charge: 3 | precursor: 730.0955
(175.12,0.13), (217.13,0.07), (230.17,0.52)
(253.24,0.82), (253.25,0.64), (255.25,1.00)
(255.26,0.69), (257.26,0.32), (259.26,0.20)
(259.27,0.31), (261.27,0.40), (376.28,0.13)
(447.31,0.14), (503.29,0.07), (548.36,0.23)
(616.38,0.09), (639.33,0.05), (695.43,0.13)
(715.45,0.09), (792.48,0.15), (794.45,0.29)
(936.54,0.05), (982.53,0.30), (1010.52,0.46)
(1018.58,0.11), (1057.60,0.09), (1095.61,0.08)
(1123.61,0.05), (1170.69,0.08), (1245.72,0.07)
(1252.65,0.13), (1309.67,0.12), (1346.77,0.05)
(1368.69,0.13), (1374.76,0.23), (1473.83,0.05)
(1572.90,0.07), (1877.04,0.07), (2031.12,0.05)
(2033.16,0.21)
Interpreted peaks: 175.12 is y1; 230.17 is intact tag; 503.29 is y5; 616.38 is y6; 715.45 is y7; 936.54 is y15^2; 1057.60 is y10; 1170.69 is y11; 1245.72 is b7; 1346.77 is a8; 1374.76 is b8; 1473.83 is b9; 1572.90 is b10
Possible identities:
  [TMT6plex]-SSK[TMT6plex]QELNEVVIASAVR (90%)
Error: +0.8 ppm | Bond coverage: 9 of 15 | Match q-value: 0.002 | Specificity: one end was not made by the enzyme

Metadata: The analysed material came from Mytilus galloprovincialis. Recorded for this sample: material: oocytes; multiplexed conditions: seawater control, DMSO 1.5 M, ethylene glycol 1.5 M, each cryoprotectant with flash freezing or monitored slow freezing; fraction: 6. The peptides result from digestion with trypsin. Instrument used: LTQ Orbitrap Elite.